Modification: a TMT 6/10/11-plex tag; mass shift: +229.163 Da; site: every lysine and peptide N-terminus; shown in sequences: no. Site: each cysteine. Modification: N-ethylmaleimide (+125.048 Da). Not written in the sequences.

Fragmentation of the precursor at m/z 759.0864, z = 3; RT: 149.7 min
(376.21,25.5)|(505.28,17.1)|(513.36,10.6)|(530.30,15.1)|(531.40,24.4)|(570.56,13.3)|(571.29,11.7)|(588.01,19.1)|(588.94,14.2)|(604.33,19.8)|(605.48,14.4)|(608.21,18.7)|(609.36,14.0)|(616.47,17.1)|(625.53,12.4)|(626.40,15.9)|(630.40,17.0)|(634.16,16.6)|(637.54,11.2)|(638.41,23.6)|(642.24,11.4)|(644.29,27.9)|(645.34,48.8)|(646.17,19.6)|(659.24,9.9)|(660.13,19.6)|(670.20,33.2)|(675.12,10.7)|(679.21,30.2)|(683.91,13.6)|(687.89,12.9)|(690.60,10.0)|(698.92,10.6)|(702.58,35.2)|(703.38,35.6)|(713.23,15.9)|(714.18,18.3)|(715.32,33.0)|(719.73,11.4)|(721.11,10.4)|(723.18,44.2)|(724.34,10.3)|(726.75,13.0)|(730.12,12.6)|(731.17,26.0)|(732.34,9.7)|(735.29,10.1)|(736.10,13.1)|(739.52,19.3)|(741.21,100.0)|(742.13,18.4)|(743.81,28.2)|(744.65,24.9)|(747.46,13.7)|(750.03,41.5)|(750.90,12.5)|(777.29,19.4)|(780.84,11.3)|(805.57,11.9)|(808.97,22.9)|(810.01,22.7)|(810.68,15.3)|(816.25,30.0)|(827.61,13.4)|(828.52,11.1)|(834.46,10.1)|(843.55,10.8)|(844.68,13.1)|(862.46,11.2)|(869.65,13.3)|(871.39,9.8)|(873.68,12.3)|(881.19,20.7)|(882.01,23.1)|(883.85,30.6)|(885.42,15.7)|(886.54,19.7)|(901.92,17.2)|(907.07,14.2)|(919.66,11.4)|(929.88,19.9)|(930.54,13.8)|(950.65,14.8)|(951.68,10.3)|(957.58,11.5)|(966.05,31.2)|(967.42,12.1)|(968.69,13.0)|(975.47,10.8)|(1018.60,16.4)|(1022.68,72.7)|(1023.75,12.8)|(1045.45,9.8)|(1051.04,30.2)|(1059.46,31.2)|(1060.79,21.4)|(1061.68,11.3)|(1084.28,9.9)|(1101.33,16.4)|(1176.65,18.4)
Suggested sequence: SITVIGGGFLGSELACALGR (high)
Modified residues: only the fixed ones | Chemical formula: C98[13C]4H168N25[15N]O30S | Mass error: +5.7 ppm | Explained intensity: 17% | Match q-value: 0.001 | Protein's organism: Mus musculus | Observed mass: 2274.237 Da
Annotation: y5 644.29 | y6 +A 715.32 | y8 +EL 957.58 | b3 +SIT 531.40 | b4 +V 630.40 | b10²⁺ 588.01 | b11²⁺ +G 616.47 | b12²⁺ +S 660.13 | b16²⁺ 930.54 | b17²⁺ +A 966.05 | b18²⁺ +L 1022.68 | b19²⁺ +G 1051.04 | b3-H2O 513.36

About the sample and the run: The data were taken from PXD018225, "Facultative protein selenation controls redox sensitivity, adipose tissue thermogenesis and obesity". This one is from Mus musculus. Digestion of the proteins employed trypsin. For these measurements the instrument was LTQ Orbitrap Velos and fragmentation was done by CID. Fragment masses are of low resolution, good to about 0.5 m/z.